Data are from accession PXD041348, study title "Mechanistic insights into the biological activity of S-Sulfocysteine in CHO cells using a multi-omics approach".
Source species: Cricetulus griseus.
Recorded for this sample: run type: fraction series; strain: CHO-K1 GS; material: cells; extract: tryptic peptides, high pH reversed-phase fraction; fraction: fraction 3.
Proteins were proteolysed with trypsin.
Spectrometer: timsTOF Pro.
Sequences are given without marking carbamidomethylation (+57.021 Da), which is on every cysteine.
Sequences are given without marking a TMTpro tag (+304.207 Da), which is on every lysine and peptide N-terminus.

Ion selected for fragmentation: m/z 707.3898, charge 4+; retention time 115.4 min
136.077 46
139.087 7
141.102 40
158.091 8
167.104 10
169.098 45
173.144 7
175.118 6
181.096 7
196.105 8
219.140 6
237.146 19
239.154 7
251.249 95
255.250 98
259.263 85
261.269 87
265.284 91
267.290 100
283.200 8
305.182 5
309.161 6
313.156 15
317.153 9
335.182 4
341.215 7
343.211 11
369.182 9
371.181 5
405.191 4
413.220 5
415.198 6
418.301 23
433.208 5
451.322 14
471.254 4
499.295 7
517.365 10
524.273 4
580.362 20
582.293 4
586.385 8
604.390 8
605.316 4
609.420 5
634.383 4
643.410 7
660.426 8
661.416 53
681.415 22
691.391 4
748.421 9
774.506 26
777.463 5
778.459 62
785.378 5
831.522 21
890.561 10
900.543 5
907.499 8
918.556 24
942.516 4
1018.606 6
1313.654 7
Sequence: LVSGLGSPAYTPATTQAEPTEK (high)
Formula: C113[13C]14H206N26[15N]4O41
Calculated monoisotopic mass: 2825.5308 Da
Intensity explained: 30%
Bonds covered: 12 of 21
Measured neutral mass: 2825.530 Da
Fragment ions: 451.32 [y1], 580.36 [y2], 681.42 [y3], 341.22 [y3++], 778.46 [y4], 907.50 [y5], 418.30 [b1], 517.37 [b2], 604.39 [b3], 661.42 [b4], 774.51 [b5], 831.52 [b6], 918.56 [b7], 586.39 [b3-H2O], 643.41 [b4-H2O], 900.54 [b7-H2O], 890.56 [a7], 433.21 [int. PAYT], 136.08 [immonium Y]